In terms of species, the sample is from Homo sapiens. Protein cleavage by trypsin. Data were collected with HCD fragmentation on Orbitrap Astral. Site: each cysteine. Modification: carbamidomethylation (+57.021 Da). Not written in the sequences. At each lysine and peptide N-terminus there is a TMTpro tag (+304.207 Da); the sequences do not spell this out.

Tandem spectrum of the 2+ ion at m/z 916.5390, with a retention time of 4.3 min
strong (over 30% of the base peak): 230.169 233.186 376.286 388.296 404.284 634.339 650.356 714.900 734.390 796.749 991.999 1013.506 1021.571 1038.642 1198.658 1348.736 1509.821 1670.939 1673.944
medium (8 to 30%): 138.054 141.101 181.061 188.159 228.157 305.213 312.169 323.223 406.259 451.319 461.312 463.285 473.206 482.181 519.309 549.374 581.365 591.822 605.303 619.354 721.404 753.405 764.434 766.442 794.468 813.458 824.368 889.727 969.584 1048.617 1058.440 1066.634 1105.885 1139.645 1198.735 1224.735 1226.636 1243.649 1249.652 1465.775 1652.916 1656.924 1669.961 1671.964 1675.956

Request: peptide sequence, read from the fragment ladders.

The precursor ion at m/z 916.5390 carries charge 2+, so its neutral mass is 1831.063 Da.

y fragments, read from the C-terminus, starting with one water and one proton (19.018):
y1 451.319: +432.301 = K(+304.21)
y3 766.442: +315.123 = tentatively E + W, order unknown
y4 1198.735: +432.293 = K(+304.21)
Delta mass, final y ion to intact peptide (MH+): 633.34 = an unresolved gap

b series (read from the N-terminus; start 1.007, a proton):
b1 404.284: +403.277 = V with the terminal +304.21
b2 519.309: +115.025 = D
b3 634.339: +115.030 = D
b4 1066.634: +432.295 = K(+304.21)
The whole peptide (MH+ - H2O) lies 747.43 above the last b ion, matching an unresolved gap

From these steps alone: VDDK<gap 315.123>K.

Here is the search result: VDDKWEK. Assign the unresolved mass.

315.123 = WE (calculated 315.122)
The whole peptide comes to 1831.066 Da, against 1831.063 measured.

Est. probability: 95%
Peak annotations:
a1: 376.286
b3: 634.339
b1: 404.284
a4: 1038.642
y6++: 714.900
intact tag: 305.213
y3: 766.442
b2: 519.309
b4: 1066.634
b4-H2O: 1048.617
y1: 451.319
y4: 1198.735